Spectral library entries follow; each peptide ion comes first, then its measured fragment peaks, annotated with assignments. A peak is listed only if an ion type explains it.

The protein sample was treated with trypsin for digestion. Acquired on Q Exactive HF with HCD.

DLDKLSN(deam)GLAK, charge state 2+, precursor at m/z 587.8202
129.102	100	y1-H2O
130.086	25	y1-NH3
147.113	77	y1
201.124	33	a2
218.151	16	y2
229.118	12	b2
388.256	12	y4
503.285	8	y5
590.316	17	y6
703.401	18	y7
787.394	10	b7
831.496	7	y8
946.516	11	y9
How sure: almost certain

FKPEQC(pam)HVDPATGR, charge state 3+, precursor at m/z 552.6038
120.081	23	F immonium
175.119	8	y1
232.139	3	y2
259.144	4	b2-NH3
276.171	12	b2
333.188	3	y3
352.162	3	internal HVD
355.162	11	internal PEQ
404.225	3	y4
484.254	3	b4-H2O
501.279	100	y5
526.207	3	internal C(pam)HVD
529.208	5	internal PEQC(pam)
616.304	21	y6
666.266	10	internal PEQC(pam)H
690.821	7	y12^2+
715.373	13	y7
765.331	7	internal PEQC(pam)HV
852.433	14	y8
1026.479	9	y9
1154.539	3	y10
How sure: highly likely

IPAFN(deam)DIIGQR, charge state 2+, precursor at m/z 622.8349
120.081	65	F immonium
141.102	95	internal PA-CO
143.118	14	internal IG-CO
158.093	4	y1-NH3
169.097	100	internal PA
171.113	8	internal IG
175.118	24	y1
183.149	30	a2
186.087	4	internal GQ
211.144	25	b2
282.182	15	b3
284.198	9	internal IIG
316.166	17	internal PAF
360.198	10	y3
431.193	9	internal PAFN(deam)
473.281	7	y4
586.366	24	y5
701.393	34	y6
816.423	44	y7
963.491	52	y8
1034.528	34	y9
1131.578	15	y10
How sure: almost certain